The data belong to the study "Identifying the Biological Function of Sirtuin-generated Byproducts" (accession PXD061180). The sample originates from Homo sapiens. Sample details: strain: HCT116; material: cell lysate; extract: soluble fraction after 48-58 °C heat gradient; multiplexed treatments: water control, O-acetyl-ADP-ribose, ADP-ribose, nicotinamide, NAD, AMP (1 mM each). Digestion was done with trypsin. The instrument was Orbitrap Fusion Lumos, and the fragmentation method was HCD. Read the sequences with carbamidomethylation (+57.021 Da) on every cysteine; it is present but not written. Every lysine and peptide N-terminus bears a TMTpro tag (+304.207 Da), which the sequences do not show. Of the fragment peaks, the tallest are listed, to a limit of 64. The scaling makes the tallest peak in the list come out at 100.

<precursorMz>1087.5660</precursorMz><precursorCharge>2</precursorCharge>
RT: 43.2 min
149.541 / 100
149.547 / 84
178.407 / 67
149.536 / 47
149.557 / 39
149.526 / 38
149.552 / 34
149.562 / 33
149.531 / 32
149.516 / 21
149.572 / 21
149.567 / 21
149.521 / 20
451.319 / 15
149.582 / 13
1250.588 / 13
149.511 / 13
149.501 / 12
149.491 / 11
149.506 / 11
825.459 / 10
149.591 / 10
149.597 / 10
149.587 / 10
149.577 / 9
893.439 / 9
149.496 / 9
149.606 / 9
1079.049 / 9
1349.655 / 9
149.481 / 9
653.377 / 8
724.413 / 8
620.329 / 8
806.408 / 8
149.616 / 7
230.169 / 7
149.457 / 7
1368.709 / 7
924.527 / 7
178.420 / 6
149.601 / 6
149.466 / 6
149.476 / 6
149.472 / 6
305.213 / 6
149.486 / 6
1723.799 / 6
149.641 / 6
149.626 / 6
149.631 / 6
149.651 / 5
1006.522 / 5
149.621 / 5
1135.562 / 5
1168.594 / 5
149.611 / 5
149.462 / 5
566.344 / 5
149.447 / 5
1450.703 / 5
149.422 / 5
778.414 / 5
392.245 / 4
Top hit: SNNWSLEDVTASDK (99%)
Mods: only the fixed ones
Molecular formula: C81[13C]14H150N20[15N]4O33
Cleavages seen: 12 of 13
Protein: Maternal embryonic leucine zipper kinase (MELK, Q14680)
Protein positions: 352-365
Species: Homo sapiens
Residues the ladder does not order: none
Peak identities:
451.319	y1
566.344	y2
653.377	y3
724.413	y4
825.459	y5
924.527	y6
1168.594	y8
1368.709	y10
392.245	b1
620.329	b3
806.408	b4
893.439	b5
1006.522	b6
1135.562	b7
1250.588	b8
1349.655	b9
1450.703	b10
1723.799	b13
778.414	a4
1079.049	p-17^2
305.213	whole tag